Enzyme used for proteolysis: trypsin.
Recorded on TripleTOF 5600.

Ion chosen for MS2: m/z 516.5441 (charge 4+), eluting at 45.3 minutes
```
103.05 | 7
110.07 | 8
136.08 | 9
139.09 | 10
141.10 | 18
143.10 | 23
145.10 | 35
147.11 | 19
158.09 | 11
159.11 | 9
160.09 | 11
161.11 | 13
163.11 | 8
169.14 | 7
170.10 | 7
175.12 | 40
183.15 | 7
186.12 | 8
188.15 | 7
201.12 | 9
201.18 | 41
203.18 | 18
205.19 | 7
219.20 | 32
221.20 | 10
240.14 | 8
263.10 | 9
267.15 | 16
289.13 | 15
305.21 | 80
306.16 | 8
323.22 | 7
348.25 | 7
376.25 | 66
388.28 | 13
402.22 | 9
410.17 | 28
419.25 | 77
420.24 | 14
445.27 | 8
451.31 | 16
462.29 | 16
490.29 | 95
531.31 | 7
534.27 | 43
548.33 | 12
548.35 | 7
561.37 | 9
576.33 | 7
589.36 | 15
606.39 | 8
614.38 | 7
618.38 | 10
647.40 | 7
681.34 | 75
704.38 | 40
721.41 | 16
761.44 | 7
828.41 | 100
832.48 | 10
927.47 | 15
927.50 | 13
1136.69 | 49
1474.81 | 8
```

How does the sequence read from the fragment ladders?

The precursor, m/z 516.5441 with charge state 4+, has neutral mass 2062.147 Da.

From the C-terminus, the y series, with water plus one proton (19.018) as its origin:
y1 175.12: +156.10 = R
y2 306.16: +131.04 = M
y3 419.25: +113.09 = L/I
y4 534.27: +115.02 = D
y5 681.34: +147.07 = F
y6 828.41: +147.07 = F
y7 927.47: +99.06 = V
y9 1474.81: +547.34 = a gap, perhaps D + K(+304.21)
From the final y ion to the whole peptide (MH+): 588.34 = a gap, perhaps F + H, after taking off the terminal +304.21

b-ion series, N-terminus onward, starting at 1.007 (a proton):
b1 376.25: +375.24 = A with the terminal +304.21
b2 490.29: +114.04 = N
b3 589.36: +99.07 = V
b4 704.38: +115.02 = D
b5 1136.69: +432.31 = K(+304.21)

It matches [iTRAQ8plex]-ANVDK[iTRAQ8plex]VFFDLMR, which is 2062.149 Da by calculation. These steps cannot tell L from I.

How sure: 99%
Ions assigned:
175.12: y1 +R
306.16: y2 +M
419.25: y3 +L
534.27: y4 +D
681.34: y5 +F
828.41: y6 +F
927.47: y7 +V
1474.81: y9 +DK[iTRAQ8plex]
376.25: b1 +[iTRAQ8plex]-A
490.29: b2 +N
589.36: b3 +V
704.38: b4 +D
1136.69: b5 +K[iTRAQ8plex]
618.38: b6(2+) +V
158.09: y1-NH3
289.13: y2-NH3
402.22: y3-NH3
348.25: a1
462.29: a2
561.37: a3
263.10: int(FD)
410.17: int(FFD)
647.40: int(VDK[iTRAQ8plex])
761.44: int(NVDK[iTRAQ8plex])
305.21: cleaved tag